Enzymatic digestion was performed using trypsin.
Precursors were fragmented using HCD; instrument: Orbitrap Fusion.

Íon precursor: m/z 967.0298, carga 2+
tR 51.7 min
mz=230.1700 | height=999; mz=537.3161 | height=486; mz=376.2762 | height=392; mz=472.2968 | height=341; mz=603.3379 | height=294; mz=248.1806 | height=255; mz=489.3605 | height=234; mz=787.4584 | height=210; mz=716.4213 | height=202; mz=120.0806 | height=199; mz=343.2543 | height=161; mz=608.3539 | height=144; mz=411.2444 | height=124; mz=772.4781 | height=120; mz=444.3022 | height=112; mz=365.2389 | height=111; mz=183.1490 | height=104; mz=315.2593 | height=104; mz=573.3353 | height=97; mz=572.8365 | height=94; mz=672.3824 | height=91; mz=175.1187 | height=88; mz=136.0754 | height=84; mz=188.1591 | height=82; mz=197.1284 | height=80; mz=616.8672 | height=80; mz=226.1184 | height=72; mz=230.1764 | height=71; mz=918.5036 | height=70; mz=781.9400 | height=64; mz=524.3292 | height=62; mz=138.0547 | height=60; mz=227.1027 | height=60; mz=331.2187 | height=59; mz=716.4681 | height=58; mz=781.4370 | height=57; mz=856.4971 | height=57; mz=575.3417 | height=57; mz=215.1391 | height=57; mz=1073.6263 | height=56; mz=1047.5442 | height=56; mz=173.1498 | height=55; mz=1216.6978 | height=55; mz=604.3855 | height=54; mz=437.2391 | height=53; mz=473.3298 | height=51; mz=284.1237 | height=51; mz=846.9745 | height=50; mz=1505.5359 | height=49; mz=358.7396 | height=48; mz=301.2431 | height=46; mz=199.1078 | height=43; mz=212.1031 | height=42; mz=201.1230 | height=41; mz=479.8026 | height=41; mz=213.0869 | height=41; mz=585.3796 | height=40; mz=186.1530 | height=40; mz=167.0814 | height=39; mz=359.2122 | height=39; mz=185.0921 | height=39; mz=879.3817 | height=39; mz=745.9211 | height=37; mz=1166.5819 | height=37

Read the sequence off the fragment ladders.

Since the precursor at m/z 967.0298 has charge 2+, its neutral mass is 1932.045 Da.

y series, read from the C-terminus, beginning at water plus a proton (19.018):
y1 376.2762: +357.2584 = K(+229.16)
y2 489.3605: +113.0843 = L/I
y3 604.3855: +115.0250 = D
y5 772.4781: +168.0926 = perhaps A + P (order unknown)
Intact peptide (MH+) less the final y ion: 1160.57 = a stretch that the mass alone does not identify

Series: b; read from: N-terminus; start: a proton (1.007):
b1 343.2543: +342.2470 = L/I with the terminal +229.16
b2 472.2968: +129.0425 = E
b3 603.3379: +131.0411 = M
b4 716.4213: +113.0834 = L/I
b5 787.4584: +71.0371 = A
b6 918.5036: +131.0452 = M
b7 1047.5442: +129.0406 = E

Given the precursor mass, the b ion at 1047.5442 and the y ion at 772.4781 break bonds that are 114.04 apart: N

Combined: (tmt)-LEMLAMEN[168.0926]DLK(tmt). These steps give only the mass of each gap. I and L are not distinguished.

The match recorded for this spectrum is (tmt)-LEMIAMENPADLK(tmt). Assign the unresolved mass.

168.0926 Da is PA, whose residues add up to 168.090.
Peptide mass: 1932.047 Da (calculated).

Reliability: very high, 99%
What each peak is:
intact tag	230.1700
int PAD	284.1237
a1	315.2593
b1	343.2543
y1	376.2762
a2	444.3022
b2	472.2968
y2	489.3605
a3	575.3417
b3	603.3379
y3	604.3855
b4	716.4213
y5	772.4781
b5	787.4584
b6	918.5036
b7	1047.5442